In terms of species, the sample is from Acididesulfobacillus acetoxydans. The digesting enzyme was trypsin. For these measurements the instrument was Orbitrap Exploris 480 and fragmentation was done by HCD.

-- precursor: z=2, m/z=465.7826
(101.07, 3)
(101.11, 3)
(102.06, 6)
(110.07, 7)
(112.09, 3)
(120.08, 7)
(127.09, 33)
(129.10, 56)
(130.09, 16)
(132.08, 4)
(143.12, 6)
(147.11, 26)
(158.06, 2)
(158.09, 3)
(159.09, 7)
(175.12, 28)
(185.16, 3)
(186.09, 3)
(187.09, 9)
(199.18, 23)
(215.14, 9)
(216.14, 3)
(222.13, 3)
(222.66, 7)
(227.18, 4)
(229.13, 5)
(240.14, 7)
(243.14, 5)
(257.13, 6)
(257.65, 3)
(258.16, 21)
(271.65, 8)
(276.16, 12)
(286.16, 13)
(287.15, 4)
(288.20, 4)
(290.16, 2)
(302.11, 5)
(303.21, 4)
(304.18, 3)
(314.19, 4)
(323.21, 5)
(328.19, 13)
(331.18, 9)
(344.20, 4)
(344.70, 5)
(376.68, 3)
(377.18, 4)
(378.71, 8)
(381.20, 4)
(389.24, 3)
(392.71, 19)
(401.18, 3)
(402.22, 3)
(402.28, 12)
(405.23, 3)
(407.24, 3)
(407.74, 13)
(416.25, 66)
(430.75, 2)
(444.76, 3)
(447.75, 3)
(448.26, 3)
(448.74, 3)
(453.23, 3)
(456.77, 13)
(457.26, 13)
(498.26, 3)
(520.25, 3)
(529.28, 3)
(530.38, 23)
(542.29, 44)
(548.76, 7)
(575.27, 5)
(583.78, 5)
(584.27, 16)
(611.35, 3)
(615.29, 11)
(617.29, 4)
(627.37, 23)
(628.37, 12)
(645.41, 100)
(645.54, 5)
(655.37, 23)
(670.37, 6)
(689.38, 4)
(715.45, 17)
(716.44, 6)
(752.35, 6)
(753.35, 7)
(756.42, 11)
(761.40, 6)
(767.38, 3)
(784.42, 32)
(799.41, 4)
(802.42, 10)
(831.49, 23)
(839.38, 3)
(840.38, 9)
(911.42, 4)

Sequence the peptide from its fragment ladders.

Precursor: m/z 465.7826; charge: 2+; neutral mass: 929.551 Da.

y ions read from the C-terminal end; the starting point is water plus a proton (19.018):
y1 175.12: +156.10 = R
y2 303.21: +128.09 = K
y3 402.28: +99.07 = V
y4 530.38: +128.10 = K
y5 645.41: +115.03 = D
y6 831.49: +186.08 = W
Whole peptide (MH+) minus the last y ion: 99.07 = V

b ions in order from the N-terminus, measured from a proton (1.007):
b2 286.16: +285.15 = perhaps E + R, or V + W (order unknown)
b3 401.18: +115.02 = D
b4 529.28: +128.10 = K
Final b -> MH+ less water: 383.27 = a stretch that the mass alone does not identify

Record: peptide VWDKVKR, matched; mass 929.545 Da, calculated.

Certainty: 98%
Peaks accounted for: y1 at 175.12, y2 at 303.21, y3 at 402.28, y4 at 530.38, y5 at 645.41, y5++ at 323.21, y6 at 831.49, y6++ at 416.25, b2 at 286.16, b3 at 401.18, b4 at 529.28, y1-NH3 at 158.09, y6-H2O++ at 407.24, y6-NH3++ at 407.74, a2 at 258.16, precursor-H2O++ at 456.77, K immonium at 101.11, R-NH3 immonium at 112.09, W immonium at 159.09